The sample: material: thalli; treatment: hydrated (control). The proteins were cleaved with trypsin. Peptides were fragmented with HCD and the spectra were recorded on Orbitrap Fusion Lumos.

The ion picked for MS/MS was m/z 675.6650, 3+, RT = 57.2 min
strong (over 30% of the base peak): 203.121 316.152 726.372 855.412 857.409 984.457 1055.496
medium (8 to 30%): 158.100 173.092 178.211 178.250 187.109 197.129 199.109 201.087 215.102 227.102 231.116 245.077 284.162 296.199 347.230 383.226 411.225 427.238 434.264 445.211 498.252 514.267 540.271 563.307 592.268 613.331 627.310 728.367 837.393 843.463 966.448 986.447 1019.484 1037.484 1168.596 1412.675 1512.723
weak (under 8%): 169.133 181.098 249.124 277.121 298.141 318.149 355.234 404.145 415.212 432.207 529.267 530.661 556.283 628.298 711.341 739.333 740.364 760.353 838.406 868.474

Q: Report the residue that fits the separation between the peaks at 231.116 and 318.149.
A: The gap comes to 87.033. The residue that fits is serine (S), residue mass 87.032.

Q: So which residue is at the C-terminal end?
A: The residue is lysine (K).

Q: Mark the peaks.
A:
347.230,y3
434.264,y4
563.307,y5
726.372,y6
855.412,y7
984.457,y8
1055.496,y9
1168.596,y10
231.116,b2
318.149,b3
514.267,b5
613.331,b6
728.367,b7
857.409,b8
837.393,y7-H2O
966.448,y8-H2O
1037.484,y9-H2O
203.121,a2
169.133,PV-CO internal
173.092,AE-CO internal
187.109,VS internal
197.129,PV internal
201.087,AE internal
215.102,VD internal
245.077,DE internal
284.162,VSP internal
296.199,PVV internal
411.225,PVVD internal
540.271,PVVDE internal

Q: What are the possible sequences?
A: MVSPVVDEIAEEYESSIK
Certainty: almost certain
Other possibilities: none close

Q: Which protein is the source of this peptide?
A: Thioredoxin (trxA, P50254, Pyropia yezoensis), residues 36 to 53.

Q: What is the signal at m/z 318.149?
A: m/z 318.149 = b3; the first 3 residues (MVS), charge 1+.